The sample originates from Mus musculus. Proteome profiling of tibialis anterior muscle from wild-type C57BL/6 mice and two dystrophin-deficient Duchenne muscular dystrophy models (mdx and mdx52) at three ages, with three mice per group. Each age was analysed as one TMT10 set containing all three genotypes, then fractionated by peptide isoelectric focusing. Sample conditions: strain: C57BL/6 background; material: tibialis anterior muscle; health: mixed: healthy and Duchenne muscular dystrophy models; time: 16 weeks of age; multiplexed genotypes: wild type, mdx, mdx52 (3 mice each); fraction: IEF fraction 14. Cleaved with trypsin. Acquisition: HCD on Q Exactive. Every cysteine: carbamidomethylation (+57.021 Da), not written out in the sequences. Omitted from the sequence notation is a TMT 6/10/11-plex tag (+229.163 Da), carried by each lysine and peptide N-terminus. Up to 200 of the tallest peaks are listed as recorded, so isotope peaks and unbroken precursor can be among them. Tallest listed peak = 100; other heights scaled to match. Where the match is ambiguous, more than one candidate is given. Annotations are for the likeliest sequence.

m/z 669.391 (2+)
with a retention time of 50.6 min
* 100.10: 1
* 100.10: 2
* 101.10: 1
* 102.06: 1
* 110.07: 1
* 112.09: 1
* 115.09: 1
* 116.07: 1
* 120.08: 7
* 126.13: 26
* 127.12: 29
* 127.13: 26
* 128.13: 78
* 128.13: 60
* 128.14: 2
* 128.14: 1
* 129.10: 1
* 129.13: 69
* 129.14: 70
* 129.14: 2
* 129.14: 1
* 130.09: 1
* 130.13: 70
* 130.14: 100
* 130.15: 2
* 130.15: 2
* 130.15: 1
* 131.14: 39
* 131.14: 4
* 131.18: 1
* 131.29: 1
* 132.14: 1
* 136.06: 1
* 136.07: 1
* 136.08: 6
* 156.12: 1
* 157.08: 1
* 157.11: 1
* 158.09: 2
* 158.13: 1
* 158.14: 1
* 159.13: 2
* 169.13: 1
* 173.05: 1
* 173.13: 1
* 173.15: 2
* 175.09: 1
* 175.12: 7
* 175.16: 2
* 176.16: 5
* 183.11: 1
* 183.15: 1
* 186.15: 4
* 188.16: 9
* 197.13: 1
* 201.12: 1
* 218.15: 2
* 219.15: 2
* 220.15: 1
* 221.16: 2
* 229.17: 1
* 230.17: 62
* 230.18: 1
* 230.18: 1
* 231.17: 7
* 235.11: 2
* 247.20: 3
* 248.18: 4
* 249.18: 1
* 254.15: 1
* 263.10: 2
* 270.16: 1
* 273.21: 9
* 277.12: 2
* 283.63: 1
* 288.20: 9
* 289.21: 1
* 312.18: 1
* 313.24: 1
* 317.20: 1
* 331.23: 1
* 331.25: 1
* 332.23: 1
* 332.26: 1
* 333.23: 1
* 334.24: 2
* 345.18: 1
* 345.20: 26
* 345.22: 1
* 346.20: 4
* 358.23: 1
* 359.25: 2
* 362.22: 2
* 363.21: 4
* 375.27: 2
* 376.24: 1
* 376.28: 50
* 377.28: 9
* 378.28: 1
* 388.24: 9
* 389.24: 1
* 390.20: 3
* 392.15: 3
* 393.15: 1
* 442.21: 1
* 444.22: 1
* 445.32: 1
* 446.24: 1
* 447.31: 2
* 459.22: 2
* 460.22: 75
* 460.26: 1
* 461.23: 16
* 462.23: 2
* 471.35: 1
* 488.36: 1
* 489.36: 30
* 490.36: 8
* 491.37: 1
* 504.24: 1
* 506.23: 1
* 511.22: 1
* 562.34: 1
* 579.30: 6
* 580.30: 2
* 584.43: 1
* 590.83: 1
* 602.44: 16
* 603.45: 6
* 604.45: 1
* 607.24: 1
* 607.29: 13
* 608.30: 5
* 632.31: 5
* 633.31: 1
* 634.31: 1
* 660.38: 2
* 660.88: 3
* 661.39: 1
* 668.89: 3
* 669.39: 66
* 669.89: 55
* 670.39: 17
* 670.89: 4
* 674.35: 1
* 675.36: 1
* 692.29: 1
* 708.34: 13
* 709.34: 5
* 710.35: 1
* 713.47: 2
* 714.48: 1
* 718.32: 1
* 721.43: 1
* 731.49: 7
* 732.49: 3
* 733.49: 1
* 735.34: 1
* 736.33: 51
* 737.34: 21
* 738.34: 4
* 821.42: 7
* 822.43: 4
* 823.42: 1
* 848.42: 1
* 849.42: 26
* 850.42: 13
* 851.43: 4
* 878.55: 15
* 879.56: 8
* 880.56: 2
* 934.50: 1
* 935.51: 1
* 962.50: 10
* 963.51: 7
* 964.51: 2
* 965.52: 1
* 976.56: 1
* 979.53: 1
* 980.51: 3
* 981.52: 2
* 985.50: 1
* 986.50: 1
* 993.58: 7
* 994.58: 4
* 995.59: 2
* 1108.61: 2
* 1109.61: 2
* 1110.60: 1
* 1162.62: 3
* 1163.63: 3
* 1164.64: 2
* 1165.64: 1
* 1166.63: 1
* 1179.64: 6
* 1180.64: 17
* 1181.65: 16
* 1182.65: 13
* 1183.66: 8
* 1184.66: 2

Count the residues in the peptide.
It contains 7 residues.

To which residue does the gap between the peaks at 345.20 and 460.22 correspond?
A gap of 115.02 fits aspartate (D), residue mass 115.03.

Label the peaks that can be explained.
130.14 (reporter) | 128.13 (reporter) | 460.22 (b2+) | 130.13 (reporter) | 129.14 (reporter) | 129.13 (reporter) | 669.39 (prec++) | 230.17 (whole tag) | 128.13 (reporter) | 669.89 (prec++ isotope) | 736.33 (b4+) | 376.28 (y1+) | 131.14 (reporter) | 489.36 (y2+) | 127.12 (reporter) | 126.13 (reporter) | 849.42 (b5+) | 127.13 (reporter) | 345.20 (b1+) | 737.34 (b4+ isotope) | 670.39 (prec++ 2nd isotope) | 461.23 (b2+ isotope) | 602.44 (y3+) | 878.55 (y5+) | 850.42 (b5+ isotope) | 607.29 (b3+) | 708.34 (a4+) | 962.50 (b6+) | 377.28 (y1+ isotope) | 879.56 (y5+ isotope) | 490.36 (y2+ isotope) | 731.49 (y4+) | 821.42 (a5+) | 120.08 (imm F) | 963.51 (b6+ isotope) | 993.58 (y6+) | 231.17 (whole tag isotope) | 603.45 (y3+ isotope) | 579.30 (a3+) | 608.30 (b3+ isotope) | 709.34 (a4+ isotope) | 994.58 (y6+ isotope) | 738.34 (b4+ 2nd isotope) | 670.89 (prec++ 3rd isotope) | 131.14 (reporter) | 851.43 (b5+ 2nd isotope) | 346.20 (b1+ isotope) | 822.43 (a5+ isotope) | 390.20 (int FEI) | 392.15 (int DFE) | 732.49 (y4+ isotope) | 660.88 (prec-H2O++ isotope) | 277.12 (int FE) | 660.38 (prec-H2O++) | 130.15 (reporter) | 880.56 (y5+ 2nd isotope) | 964.51 (b6+ 2nd isotope) | 462.23 (b2+ 2nd isotope) | 129.14 (reporter) | 713.47 (y4-H2O+) | 130.15 (reporter) | 128.14 (reporter) | 580.30 (a3+ isotope) | 263.10 (int DF) | 995.59 (y6+ 2nd isotope) | 359.25 (y1-NH3+) | 235.11 (int DF-CO) | 710.35 (a4+ 2nd isotope) | 129.14 (reporter) | 604.45 (y3+ 2nd isotope) | 714.48 (y4-H2O+ isotope) | 934.50 (a6+) | 128.14 (reporter) | 718.32 (b4-H2O+) | 733.49 (y4+ 2nd isotope) | 976.56 (y6-NH3+) | 102.06 (imm E) | 471.35 (y2-H2O+) | 491.37 (y2+ 2nd isotope) | 378.28 (y1+ 2nd isotope) | 935.51 (a6+ isotope) | 823.42 (a5+ 2nd isotope) | 442.21 (b2-H2O+) | 661.39 (prec-H2O++ 2nd isotope) | 317.20 (a1+) | 584.43 (y3-H2O+) | 393.15 (int DFE isotope) | 965.52 (b6+ 3rd isotope)

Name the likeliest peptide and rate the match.
DDFEILK, near certain

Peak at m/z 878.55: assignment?
m/z 878.55 is assigned as y5+, that is, the last 5 residues (FEILK), charge 1+.

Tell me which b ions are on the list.
b1, b2, b3, b4, b5 and b6.